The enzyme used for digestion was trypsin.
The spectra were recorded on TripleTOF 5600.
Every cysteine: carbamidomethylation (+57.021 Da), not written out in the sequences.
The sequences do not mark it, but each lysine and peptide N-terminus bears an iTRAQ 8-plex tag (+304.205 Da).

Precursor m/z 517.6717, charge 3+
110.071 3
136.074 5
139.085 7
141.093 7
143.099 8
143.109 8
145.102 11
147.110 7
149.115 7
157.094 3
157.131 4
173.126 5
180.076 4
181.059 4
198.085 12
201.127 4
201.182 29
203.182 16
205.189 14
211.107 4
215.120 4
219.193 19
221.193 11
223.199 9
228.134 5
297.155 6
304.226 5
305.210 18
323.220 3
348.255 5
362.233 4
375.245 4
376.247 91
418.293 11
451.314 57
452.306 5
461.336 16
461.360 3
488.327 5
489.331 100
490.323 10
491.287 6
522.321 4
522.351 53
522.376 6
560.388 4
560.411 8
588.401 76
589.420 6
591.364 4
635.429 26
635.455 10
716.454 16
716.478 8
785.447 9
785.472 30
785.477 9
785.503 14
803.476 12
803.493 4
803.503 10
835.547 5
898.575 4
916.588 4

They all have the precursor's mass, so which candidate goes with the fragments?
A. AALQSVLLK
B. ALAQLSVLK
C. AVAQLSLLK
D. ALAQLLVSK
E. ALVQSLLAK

Choice E, ALVQSLLAK. Match counts for b and y ions: 2 for A, 3 for B, 2 for C, 3 for D and 9 for E.

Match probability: 99%
Fragment annotation:
- 489.331: b(2)
- 376.247: b(1)
- 588.401: b(3)
- 451.314: y(1)
- 522.351: y(2)
- 635.429: y(3)
- 305.210: cleaved tag
- 461.336: a(2)
- 716.454: b(4)
- 785.477: b(5)-H2O
- 560.411: a(3)
- 835.547: y(5)
- 228.134: int(VQ)
- 348.255: a(1)
- 803.493: b(5)